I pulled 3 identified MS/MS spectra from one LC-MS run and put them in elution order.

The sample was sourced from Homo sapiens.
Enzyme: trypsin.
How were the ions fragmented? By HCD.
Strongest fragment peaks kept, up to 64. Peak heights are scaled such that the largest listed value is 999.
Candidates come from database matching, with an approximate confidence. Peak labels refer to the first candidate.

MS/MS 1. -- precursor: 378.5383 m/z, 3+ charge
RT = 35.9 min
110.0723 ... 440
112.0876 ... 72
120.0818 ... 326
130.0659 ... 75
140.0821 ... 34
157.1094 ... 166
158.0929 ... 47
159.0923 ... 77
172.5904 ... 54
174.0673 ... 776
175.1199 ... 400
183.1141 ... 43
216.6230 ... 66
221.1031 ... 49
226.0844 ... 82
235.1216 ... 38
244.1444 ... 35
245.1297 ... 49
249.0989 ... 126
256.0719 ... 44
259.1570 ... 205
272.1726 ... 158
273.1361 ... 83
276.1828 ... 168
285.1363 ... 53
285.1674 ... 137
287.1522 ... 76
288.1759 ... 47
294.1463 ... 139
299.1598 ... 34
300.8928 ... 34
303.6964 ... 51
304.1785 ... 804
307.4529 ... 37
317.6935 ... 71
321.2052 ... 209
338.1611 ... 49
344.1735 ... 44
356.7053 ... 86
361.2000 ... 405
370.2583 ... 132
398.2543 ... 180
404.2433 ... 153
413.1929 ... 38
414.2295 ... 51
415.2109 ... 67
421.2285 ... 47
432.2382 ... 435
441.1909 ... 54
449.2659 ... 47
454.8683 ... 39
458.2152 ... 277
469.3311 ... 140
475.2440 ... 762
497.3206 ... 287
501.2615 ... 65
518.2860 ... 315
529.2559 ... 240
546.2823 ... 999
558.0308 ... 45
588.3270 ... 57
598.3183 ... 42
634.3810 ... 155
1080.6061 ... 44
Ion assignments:
m/z 175.1199: y1 +R
m/z 361.2000: y2 +W
m/z 475.2440: y3 +N
m/z 588.3270: y4 +L
m/z 304.1785: b2 +RF
m/z 432.2382: b3 +Q
m/z 216.6230: b3++
m/z 546.2823: b4 +N
m/z 157.1094: y1-H2O
m/z 158.0929: y1-NH3
m/z 344.1735: y2-NH3
m/z 172.5904: y2-NH3++
m/z 458.2152: y3-NH3
m/z 287.1522: b2-NH3
m/z 414.2295: b3-H2O
m/z 415.2109: b3-NH3
m/z 529.2559: b4-NH3
m/z 276.1828: a2
m/z 404.2433: a3
m/z 518.2860: a4
m/z 112.0876: immonium R-NH3
m/z 120.0818: immonium F
m/z 159.0923: immonium W
Hits:
#1 RFQNLNWR	high
Modifications: none
Mass error: +3.6 ppm
Share of listed intensity explained: 57%
Bonds covered: 6 of 7

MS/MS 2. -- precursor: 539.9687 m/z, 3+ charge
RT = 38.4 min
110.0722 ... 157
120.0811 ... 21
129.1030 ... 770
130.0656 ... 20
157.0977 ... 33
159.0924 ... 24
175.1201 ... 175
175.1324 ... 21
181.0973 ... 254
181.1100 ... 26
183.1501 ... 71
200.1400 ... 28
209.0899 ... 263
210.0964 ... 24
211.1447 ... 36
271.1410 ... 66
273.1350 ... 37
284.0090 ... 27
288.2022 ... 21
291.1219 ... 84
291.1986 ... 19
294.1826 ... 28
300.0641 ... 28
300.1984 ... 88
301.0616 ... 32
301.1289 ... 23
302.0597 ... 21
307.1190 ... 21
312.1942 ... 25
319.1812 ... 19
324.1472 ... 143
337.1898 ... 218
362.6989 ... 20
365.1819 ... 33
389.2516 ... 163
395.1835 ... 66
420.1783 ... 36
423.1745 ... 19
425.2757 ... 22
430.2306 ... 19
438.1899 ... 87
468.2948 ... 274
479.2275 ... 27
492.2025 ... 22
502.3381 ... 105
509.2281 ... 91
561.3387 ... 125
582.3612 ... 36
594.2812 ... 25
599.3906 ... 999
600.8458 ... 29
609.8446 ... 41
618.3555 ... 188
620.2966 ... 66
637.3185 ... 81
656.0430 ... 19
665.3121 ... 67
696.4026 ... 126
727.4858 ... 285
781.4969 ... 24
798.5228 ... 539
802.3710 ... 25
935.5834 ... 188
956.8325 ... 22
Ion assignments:
m/z 175.1201: y1 +R
m/z 288.2022: y2 +L
m/z 389.2516: y3 +T
m/z 502.3381: y4 +L
m/z 599.3906: y5 +P
m/z 300.1984: y5++
m/z 727.4858: y6 +K
m/z 798.5228: y7 +A
m/z 935.5834: y8 +H
m/z 468.2948: y8++
m/z 561.3387: y9++ +W
m/z 618.3555: y10++ +N
m/z 696.4026: y12++ +GV
m/z 582.3612: y5-NH3
m/z 781.4969: y7-NH3
m/z 609.8446: y10-NH3++
m/z 209.0899: b2-H2O
m/z 365.1819: b4-H2O
m/z 479.2275: b5-H2O
m/z 665.3121: b6-H2O
m/z 802.3710: b7-H2O
m/z 129.1030: GV-CO internal
m/z 157.0977: GV internal
m/z 183.1501: PL-CO internal
m/z 200.1400: AK internal
m/z 211.1447: PL internal
m/z 271.1410: GVN internal
m/z 273.1350: NW-CO internal
m/z 294.1826: PLT-H2O internal
m/z 301.1289: NW internal
m/z 312.1942: PLT internal
m/z 324.1472: WH internal
m/z 395.1835: WHA internal
m/z 425.2757: PLTL internal
m/z 438.1899: NWH internal
m/z 509.2281: NWHA internal
m/z 110.0722: immonium H
m/z 159.0924: immonium W
Hits:
#1 EPGVNWHAKPLTLR	high
Modifications: none
Mass error: +3.4 ppm
Share of listed intensity explained: 82%
Bonds covered: 11 of 13

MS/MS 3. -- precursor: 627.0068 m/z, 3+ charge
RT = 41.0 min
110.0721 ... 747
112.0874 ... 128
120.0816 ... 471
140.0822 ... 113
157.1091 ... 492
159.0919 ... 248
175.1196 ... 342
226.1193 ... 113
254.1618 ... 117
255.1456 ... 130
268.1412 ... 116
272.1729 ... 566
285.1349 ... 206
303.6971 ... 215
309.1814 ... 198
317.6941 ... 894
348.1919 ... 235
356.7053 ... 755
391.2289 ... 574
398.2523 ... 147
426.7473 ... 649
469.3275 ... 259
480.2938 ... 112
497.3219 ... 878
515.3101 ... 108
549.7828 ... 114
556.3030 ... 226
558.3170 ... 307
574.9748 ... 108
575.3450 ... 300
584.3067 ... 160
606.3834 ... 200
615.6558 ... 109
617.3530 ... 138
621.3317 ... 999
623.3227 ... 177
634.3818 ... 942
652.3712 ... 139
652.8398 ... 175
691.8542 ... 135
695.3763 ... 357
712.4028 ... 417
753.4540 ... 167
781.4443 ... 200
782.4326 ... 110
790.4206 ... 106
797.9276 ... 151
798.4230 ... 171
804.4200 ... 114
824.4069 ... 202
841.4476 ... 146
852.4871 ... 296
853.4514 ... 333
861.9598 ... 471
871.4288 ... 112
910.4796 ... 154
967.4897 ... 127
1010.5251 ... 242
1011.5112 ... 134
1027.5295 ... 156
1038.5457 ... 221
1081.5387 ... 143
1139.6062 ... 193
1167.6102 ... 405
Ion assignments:
m/z 175.1196: y1 +R
m/z 272.1729: y2 +P
m/z 575.3450: y4 +FR
m/z 712.4028: y5 +H
m/z 356.7053: y5++
m/z 841.4476: y6 +E
m/z 1027.5295: y7 +W
m/z 549.7828: y8++ +A
m/z 623.3227: y9++ +F
m/z 691.8542: y10++ +H
m/z 797.9276: y12++ +LV
m/z 861.9598: y13++ +Q
m/z 574.9748: y13+++
m/z 398.2523: b3 +RQL
m/z 497.3219: b4 +V
m/z 634.3818: b5 +H
m/z 317.6941: b5++
m/z 781.4443: b6 +F
m/z 391.2289: b6++
m/z 852.4871: b7 +A
m/z 426.7473: b7++
m/z 1167.6102: b9 +WE
m/z 584.3067: b9++
m/z 652.8398: b10++ +H
m/z 804.4200: b12++ +FR
m/z 157.1091: y1-H2O
m/z 254.1618: y2-H2O
m/z 255.1456: y2-NH3
m/z 558.3170: y4-NH3
m/z 695.3763: y5-NH3
m/z 348.1919: y5-NH3++
m/z 1081.5387: y8-NH3
m/z 268.1412: b2-NH3
m/z 480.2938: b4-NH3
m/z 617.3530: b5-NH3
m/z 309.1814: b5-NH3++
m/z 469.3275: a4
m/z 606.3834: a5
m/z 753.4540: a6
m/z 621.3317: precursor-NH3+++
m/z 285.1349: HF internal
m/z 110.0721: immonium H
m/z 112.0874: immonium R-NH3
m/z 120.0816: immonium F
m/z 159.0919: immonium W
m/z 798.4230: y12++ isotope
Hits:
#1 RQLVHFAWEHFRPR	high
Modifications: none
Mass error: +3.8 ppm
Share of listed intensity explained: 84%
Bonds covered: 12 of 13